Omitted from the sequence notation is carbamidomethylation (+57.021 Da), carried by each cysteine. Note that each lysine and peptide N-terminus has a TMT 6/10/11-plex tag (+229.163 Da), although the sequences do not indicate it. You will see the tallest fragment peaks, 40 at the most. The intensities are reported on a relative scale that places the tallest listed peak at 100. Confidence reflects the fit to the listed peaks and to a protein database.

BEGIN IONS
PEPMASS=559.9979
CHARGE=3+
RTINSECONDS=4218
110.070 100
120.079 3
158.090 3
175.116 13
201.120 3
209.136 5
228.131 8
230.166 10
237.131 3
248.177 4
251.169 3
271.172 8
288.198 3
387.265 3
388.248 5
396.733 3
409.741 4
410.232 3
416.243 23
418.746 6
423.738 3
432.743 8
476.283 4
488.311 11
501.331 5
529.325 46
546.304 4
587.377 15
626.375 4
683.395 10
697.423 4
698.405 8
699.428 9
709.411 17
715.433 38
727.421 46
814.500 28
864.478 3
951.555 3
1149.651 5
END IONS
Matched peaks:
175.116	y1
288.198	y2
387.265	y3
488.311	y4
587.377	y5
715.433	y6
814.500	y7
951.555	y8
476.283	y8^2
1149.651	y10
416.243	b1
529.325	b2
626.375	b3
727.421	b4
864.478	b5
432.743	b5^2
546.304	b7^2
158.090	y1-NH3
271.172	y2-NH3
697.423	y6-H2O
698.405	y6-NH3
709.411	b4-H2O
423.738	b5-H2O^2
388.248	a1
501.331	a2
699.428	a4
201.120	int(VT)
209.136	int(HV-CO)
228.131	int(VQ)
237.131	int(HV)
110.070	immonium H
230.166	tag ion
Putative peptide: WLPTHVQVTVLR (confident)
Modifications: only the fixed ones | Precursor error: -12.5 ppm | Cleavages seen: 11 of 11 | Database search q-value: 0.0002 | Source protein: Rab11 family-interacting protein 5 (Rab11fip5, Q8R361) | Location: 16-27 | Protein's organism: Mus musculus | Precursor neutral mass: 1676.972 Da | Residues whose order the peaks leave open: none

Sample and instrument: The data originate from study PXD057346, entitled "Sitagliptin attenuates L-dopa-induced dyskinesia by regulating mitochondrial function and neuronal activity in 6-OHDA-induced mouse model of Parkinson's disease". The sample derives from Mus musculus. Sample conditions: run type: fraction series; material: striatum; mixed conditions: vehicle + L-dopa and sitagliptin + L-dopa; fraction: fraction 03. Proteins were digested with trypsin. Instrument = Orbitrap Exploris 240; fragmentation = HCD.